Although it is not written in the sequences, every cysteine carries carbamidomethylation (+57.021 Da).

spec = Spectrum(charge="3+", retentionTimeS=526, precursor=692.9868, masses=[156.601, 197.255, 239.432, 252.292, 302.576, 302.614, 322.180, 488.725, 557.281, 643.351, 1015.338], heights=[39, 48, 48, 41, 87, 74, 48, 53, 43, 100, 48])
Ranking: {"KGGQSSHSGGFASMDPDKQR": 0.60}
Precursor neutral mass: 2075.939 Da
Marked peaks: [(322.180, "y5 2+"), (488.725, "y8 2+"), (643.351, "y5")]

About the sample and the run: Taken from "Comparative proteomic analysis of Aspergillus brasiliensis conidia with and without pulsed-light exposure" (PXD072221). The sample originates from Aspergillus brasiliensis CBS 101740. Experimental condition: strain: CBS 101740; material: conidia; treatment: untreated control; dose: 0 J/cm2. The proteins were cleaved with trypsin. MS instrument: Q Exactive HF.